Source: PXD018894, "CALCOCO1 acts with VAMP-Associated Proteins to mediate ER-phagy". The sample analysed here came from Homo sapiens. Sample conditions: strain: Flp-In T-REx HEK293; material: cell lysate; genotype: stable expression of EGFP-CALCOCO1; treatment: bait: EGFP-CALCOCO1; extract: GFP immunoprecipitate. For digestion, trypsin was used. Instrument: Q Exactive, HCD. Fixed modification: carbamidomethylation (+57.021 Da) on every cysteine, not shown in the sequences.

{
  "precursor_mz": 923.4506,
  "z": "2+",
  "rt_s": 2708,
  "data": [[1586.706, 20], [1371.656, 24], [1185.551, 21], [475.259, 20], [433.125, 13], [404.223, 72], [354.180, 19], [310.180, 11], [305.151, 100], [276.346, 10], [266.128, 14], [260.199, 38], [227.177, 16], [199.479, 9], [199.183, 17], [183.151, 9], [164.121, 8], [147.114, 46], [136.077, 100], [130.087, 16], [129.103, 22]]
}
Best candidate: [+27.9949]-IYVASVHQDLSDDDIK (40%)
Annotated peaks:
Imm-Y: 136.077
b2: 305.151
b3: 404.223
y1: 147.114
y2: 260.199
y12: 1371.656
y1-H2O: 129.103
y10: 1185.551
b4: 475.259
b14: 1586.706
y1-NH3: 130.087
internal HQ: 266.128
internal SDDD: 433.125